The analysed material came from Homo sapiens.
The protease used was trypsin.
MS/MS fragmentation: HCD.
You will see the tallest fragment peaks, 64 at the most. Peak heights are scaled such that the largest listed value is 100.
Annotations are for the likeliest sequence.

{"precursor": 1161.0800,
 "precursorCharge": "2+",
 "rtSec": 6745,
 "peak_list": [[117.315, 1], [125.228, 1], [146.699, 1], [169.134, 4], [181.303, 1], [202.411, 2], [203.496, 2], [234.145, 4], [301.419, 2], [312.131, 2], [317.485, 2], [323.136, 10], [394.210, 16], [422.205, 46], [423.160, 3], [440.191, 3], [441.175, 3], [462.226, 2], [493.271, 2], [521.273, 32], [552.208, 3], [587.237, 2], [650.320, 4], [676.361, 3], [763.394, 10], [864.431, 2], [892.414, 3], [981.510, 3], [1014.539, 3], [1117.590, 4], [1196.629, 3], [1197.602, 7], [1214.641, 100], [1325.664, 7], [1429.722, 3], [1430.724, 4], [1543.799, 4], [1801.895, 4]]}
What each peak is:
234.145,y2
676.361,y6
763.394,y7
1117.590,y11
1214.641,y12
1429.722,y14
1543.799,y15
323.136,b3
422.205,b4
521.273,b5
650.320,b6
892.414,b8
1196.629,y12-H2O
1197.602,y12-NH3
1325.664,y13-NH3
394.210,a4
1430.724,y14 iso1
Plausible peptides:
- (-17.03)-QNPVVEQNSQPPSGLSSNQLSK [99%]
Calculated mass: 2320.1295 Da
Precursor error: +6.9 ppm
Bonds covered: 11 of 21
From protein: Transcription intermediary factor 1-alpha (TRIM24, O15164)
Species: Homo sapiens
Neutral mass: 2320.145 Da